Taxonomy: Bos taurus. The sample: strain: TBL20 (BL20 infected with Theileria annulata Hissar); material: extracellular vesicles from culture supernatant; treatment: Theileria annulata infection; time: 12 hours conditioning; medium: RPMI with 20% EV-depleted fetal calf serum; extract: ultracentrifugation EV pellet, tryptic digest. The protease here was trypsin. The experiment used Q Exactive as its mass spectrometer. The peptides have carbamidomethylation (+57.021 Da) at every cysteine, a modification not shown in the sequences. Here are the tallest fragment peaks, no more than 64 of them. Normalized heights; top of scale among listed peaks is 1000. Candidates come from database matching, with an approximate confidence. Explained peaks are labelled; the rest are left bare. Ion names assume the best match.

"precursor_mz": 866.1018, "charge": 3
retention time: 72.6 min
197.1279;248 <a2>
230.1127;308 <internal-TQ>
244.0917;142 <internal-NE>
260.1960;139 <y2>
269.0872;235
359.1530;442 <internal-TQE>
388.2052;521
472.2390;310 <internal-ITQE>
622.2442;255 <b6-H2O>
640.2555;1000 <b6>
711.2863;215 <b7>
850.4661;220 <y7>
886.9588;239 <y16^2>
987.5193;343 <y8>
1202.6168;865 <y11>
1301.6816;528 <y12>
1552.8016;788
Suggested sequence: (-17.03)-QLGDNEAITQEIVGSAHLENYALK (prob. 90%)
Chemical formula: C113H178N30O40
Bonds covered: 8 of 23
Source protein: Vacuolar protein sorting-associated protein VTA1 homolog (VTA1, Q32L63)
Location: 73-96
Species: Bos taurus
Stretches of unproven order: Q1-E6, T9-I12, G14-A16, L18-A22, L23-K24